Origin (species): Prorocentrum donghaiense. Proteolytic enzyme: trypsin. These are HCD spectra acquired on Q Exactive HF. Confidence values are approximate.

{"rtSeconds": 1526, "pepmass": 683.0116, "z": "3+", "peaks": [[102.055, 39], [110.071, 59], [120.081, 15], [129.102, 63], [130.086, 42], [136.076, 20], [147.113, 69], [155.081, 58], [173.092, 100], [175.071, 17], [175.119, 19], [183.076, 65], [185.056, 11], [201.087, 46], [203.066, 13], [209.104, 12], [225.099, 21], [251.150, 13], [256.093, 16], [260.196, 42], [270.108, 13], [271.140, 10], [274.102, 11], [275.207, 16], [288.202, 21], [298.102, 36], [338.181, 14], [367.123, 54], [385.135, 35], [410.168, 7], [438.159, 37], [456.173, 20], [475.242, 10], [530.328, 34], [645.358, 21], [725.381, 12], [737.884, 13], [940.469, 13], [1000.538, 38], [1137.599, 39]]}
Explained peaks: y1 +K 147.113, y2 +I 260.196, y5 +GNV 530.328, y6 +D 645.358, y10 1000.538, y11 +H 1137.599, y14 2+ +SHL 737.884, b2 +EA 201.087, y1-H2O 129.102, y1-NH3 130.086, b2-H2O 183.076, b3-H2O 298.102, b4-H2O 385.135, b5-H2O 456.173, a1 102.055, a2 173.092, DS-CO internal 175.071, DS-H2O internal 185.056, DS internal 203.066, SH internal 225.099, HL internal 251.150, ADS-H2O internal 256.093, GNV internal 271.140, ADS internal 274.102, SHL internal 338.181, SHLH internal 475.242, immonium H 110.071
Peptide matches:
- EADSAVSHLHGGQIDGNVIK (prob. 90%)
Chemical formula: C86H139N27O31
Precursor mass error: -0.0 ppm
Explained intensity: 75%
Backbone bonds with an ion: 8 of 19
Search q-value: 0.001
Observed mass: 2046.013 Da
Stretches of unproven order: E1-A2, D3-V6, S7-L9, G11-I14, G16-V18